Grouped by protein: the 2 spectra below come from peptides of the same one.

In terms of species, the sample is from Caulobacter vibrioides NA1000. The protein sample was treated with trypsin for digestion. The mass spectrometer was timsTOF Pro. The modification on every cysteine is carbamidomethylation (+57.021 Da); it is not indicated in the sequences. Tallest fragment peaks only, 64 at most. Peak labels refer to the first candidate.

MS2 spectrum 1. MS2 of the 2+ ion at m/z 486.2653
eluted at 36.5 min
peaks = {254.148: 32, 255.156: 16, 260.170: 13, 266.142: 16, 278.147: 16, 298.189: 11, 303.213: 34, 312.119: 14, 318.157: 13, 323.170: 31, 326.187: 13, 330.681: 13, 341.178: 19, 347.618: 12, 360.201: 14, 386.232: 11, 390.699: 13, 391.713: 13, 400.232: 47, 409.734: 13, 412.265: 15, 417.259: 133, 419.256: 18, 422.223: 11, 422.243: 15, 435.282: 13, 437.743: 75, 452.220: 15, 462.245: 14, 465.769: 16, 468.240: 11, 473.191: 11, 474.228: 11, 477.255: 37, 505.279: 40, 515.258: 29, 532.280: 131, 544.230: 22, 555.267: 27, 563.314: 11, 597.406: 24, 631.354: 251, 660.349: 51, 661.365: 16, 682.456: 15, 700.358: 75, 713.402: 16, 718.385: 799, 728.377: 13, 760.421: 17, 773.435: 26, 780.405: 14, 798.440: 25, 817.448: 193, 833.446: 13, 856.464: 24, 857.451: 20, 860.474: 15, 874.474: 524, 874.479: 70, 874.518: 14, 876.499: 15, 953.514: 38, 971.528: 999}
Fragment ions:
- parent, 971.528
- y6, 718.385
- y8, 874.474
- y5, 631.354
- y7, 817.448
- y3, 417.259
- y4, 532.280
- y8(2+), 437.743
- y3-17, 400.232
- parent-18(2+), 477.255
- y2, 303.213
- b3, 254.148
- b4-18, 323.170
- y4-17, 515.258
- b6, 555.267
- y8-18, 856.464
- y8-17, 857.451
- b4, 341.178
- b5-18, 422.243
- b8-17(2+), 390.699
Candidates, best first:
#1 PGVSVDNKR (confident, 99%)

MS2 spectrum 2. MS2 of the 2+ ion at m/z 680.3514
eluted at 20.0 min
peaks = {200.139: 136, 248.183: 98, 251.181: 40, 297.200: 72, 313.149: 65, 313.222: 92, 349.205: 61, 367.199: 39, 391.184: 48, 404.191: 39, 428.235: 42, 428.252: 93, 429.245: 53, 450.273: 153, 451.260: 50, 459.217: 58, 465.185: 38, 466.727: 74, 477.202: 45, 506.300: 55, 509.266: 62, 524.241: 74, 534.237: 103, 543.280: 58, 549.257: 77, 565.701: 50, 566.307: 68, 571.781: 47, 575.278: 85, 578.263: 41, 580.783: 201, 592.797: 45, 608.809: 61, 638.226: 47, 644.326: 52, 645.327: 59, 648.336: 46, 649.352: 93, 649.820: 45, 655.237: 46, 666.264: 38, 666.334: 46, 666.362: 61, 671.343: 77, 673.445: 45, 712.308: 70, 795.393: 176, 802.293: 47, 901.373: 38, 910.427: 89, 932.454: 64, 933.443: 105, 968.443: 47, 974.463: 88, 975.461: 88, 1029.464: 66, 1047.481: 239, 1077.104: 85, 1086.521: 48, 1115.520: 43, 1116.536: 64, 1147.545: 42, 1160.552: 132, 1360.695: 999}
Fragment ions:
- y9, 1047.481
- y10(2+), 580.783
- b7, 795.393
- y4, 450.273
- b2, 200.139
- y10, 1160.552
- b4, 428.252
- b3, 313.222
- b8, 910.427
- b10-17(2+), 549.257
- parent-18(2+), 671.343
- y8(2+), 466.727
- y9(2+), 524.241
- y9-18, 1029.464
- y8, 932.454
- y10-18(2+), 571.781
- y6-18, 648.336
- y6, 666.334
Candidates, best first:
#1 AKIN[+0.9840]HETDGFVK (confident, 99%)

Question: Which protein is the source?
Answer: Dihydrolipoyl dehydrogenase (CCNA_00346, A0A0H3C3C8).

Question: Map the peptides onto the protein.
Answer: PGVSVDNKR (152-160), AKINHETDGFVK (387-398).

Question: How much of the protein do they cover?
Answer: Sequence coverage is 5% (21 of 466 residues).